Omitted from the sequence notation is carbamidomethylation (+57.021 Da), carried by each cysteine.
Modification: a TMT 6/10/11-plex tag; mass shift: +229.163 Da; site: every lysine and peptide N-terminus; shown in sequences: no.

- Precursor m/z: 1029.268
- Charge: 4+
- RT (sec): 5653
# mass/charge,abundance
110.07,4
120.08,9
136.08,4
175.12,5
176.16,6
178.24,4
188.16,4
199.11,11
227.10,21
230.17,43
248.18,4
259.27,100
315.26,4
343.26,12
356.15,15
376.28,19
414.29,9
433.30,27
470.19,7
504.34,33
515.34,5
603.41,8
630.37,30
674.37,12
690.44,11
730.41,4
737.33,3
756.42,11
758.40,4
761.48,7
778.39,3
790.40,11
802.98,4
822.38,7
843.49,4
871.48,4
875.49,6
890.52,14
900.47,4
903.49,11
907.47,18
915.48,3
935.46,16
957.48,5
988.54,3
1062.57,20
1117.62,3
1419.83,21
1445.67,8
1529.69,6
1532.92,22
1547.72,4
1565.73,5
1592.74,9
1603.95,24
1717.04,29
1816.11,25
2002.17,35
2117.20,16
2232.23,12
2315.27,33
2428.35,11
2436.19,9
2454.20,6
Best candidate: ATDCGIPEENCFIM(+15.99)DNGEVLALKGDEASVAGK (prob. 90%)
Modified residues: oxidation on M14
Calculated monoisotopic mass: 4113.0313 Da
Bonds covered: 14 of 31
From protein: Ribonuclease J1 (rnjA, Q45493)
Residues: 403-434
Organism: Bacillus subtilis
Precursor neutral mass: 4113.043 Da
Specificity: one end was not made by the enzyme
Stretches of unproven order: A1-N16, G17-E18, G24-D25
Ions assigned:
imm F	120.08
tag ion	230.17
int(PEE)	356.15
y1	376.28
y2	433.30
int(PEEN)	470.19
y3	504.34
y4	603.41
y5	690.44
y6	761.48
y7	890.52
y9	1062.57
y10	1419.83
y11	1532.92
y12	1603.95
y13	1717.04
y14	1816.11
y16	2002.17

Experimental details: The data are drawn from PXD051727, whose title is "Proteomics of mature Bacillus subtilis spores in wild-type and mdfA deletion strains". The sample was taken from Bacillus subtilis PY79. The sample: strain: PY79; material: mature spores; extract: high pH reversed-phase peptide fraction; fraction: 3. Digestion protease: trypsin. Mass spectrometer: Orbitrap Fusion.